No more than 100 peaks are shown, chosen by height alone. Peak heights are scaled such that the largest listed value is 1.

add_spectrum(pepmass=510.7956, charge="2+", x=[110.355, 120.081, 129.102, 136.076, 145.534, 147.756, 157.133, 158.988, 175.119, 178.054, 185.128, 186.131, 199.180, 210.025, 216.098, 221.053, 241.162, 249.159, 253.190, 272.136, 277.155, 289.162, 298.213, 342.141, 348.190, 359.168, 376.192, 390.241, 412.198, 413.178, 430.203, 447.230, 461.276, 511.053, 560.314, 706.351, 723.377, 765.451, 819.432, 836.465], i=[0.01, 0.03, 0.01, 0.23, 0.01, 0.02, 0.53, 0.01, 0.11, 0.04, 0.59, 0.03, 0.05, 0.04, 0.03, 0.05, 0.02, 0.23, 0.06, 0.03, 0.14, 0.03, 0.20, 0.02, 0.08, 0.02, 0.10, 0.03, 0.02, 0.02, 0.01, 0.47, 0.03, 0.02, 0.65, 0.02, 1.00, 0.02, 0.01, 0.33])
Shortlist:
1) ALYLGLQSR [low, 45%]
2) ALYLLGQSR [low, 40%]
The order of two neighbouring residues is in doubt.
Observed mass: 1019.577 Da
Peak identities (best match):
  136.076 immonium Y
  157.133 a2
  175.119 y1
  185.128 b2
  186.131 b2+i
  216.098 int. QS
  249.159 int. LY-CO
  277.155 int. LY
  348.190 b3
  390.241 int. LYL
  461.276 b4
  560.314 y5
  819.432 y7-NH3
  836.465 y7

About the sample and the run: For digestion, trypsin was used. Source instrument: Orbitrap Fusion. The software merged each recognised isotope cluster into one peak at charge 1.